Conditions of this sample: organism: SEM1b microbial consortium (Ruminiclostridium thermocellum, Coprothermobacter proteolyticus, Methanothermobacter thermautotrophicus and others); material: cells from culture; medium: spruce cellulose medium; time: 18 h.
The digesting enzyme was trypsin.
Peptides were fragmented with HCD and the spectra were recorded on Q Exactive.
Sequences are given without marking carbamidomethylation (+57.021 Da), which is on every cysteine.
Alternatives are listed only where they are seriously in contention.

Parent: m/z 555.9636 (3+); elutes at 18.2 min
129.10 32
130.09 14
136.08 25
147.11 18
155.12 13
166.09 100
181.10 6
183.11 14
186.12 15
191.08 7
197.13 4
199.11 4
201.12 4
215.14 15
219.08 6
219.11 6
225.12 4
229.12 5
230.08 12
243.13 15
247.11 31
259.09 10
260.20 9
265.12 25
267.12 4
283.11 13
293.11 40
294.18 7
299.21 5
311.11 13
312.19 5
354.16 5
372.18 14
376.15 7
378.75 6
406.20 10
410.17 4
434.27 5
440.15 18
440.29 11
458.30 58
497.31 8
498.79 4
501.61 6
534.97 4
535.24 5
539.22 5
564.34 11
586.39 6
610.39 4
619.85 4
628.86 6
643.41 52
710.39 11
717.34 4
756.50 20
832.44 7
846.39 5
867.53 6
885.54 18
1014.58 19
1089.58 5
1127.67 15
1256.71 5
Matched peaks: y1 +K = 147.11 | y2 +L = 260.20 | y4 +PT = 458.30 | y5 +K = 586.39 | y6 +G = 643.41 | y7 +I = 756.50 | y7++ = 378.75 | y8 +E = 885.54 | y9 +E = 1014.58 | y10 +L = 1127.67 | y10++ = 564.34 | y11 +E = 1256.71 | y11++ = 628.86 | y12++ +Y = 710.39 | b2 +VM(ox) = 247.11 | b3 +Y = 410.17 | b4 +E = 539.22 | y1-H2O = 129.10 | y1-NH3 = 130.09 | y4-H2O = 440.29 | y8-H2O = 867.53 | y8-H2O++ = 434.27 | y9-H2O++ = 498.79 | y11-H2O++ = 619.85 | b2-CH4SO = 183.11 | b6-CH4SO = 717.34 | b7-CH4SO = 846.39 | internal-PT-H2O = 181.10 | internal-GK = 186.12 | internal-TL-H2O = 197.13 | internal-PT = 199.11 | internal-TL = 215.14 | internal-EL-H2O = 225.12 | internal-EL = 243.13 | internal-EE = 259.09 | internal-YE-CO = 265.12 | internal-M(ox)Y-CO = 283.11 | internal-YE = 293.11 | internal-PTL-H2O = 294.18 | internal-IGK = 299.21 | internal-M(ox)Y = 311.11 | internal-PTL = 312.19 | internal-ELE-H2O = 354.16 | internal-ELE = 372.18 | internal-YEL = 406.20 | internal-M(ox)YE = 440.15 | internal-YELE = 535.24 | immonium Y = 136.08
Call: VM(ox)YELEEIGKPTLK
Probability correct: 0.99
Next best: none
Modifications: oxidation on M2
Monoisotopic mass: 1664.8695 Da
Precursor error: -0.3 ppm
Bond coverage: 11 of 13
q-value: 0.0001
Source protein: CobW/HypB/UreG nucleotide-binding domain-containing protein (COPRO5265_1089, B5Y9F3)
Residues: 416-429
Order not shown by the fragments: V1-M2, P11-T12